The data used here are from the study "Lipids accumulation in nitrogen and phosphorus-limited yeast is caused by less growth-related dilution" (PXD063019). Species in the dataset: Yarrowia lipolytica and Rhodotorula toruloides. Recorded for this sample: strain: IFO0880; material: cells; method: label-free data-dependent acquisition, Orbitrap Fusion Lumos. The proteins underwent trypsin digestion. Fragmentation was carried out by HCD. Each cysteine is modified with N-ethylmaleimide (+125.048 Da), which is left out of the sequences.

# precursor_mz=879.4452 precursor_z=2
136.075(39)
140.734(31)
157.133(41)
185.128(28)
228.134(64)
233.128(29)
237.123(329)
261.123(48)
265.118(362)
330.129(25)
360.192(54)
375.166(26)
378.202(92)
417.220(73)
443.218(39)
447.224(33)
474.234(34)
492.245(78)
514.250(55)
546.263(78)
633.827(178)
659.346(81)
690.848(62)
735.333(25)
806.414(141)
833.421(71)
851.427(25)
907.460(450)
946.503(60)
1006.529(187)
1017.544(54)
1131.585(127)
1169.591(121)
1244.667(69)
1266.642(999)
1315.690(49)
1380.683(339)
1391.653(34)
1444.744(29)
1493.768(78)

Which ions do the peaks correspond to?
imm Y = 136.075 | internal IN = 228.134 | internal PY-CO = 233.128 | a2 = 237.123 | internal PY = 261.123 | b2 = 265.118 | internal PYV = 360.192 | internal NPY = 375.166 | b3 = 378.202 | y4 = 417.220 | internal FIEG = 447.224 | b4-H2O = 474.234 | b4 = 492.245 | y5 = 546.263 | y11++ = 633.827 | y6 = 659.346 | y12++ = 690.848 | b6-NH3 = 735.333 | y7 = 806.414 | b7-H2O = 833.421 | b7 = 851.427 | y8 = 907.460 | y9 = 1006.529 | y10 = 1169.591 | y11 = 1266.642 | y12 = 1380.683 | y13 = 1493.768

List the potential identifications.
1) TYINPYVTFIEGGQR	99%
Likely interfering peptide: AIEEAINALSEEELVK/2 at m/z 879.46, with b2 = 185.128 | b5 = 514.250 | y8 = 946.503 | y9 = 1017.544 | y10 = 1131.585 | y11 = 1244.667 | y13 = 1444.744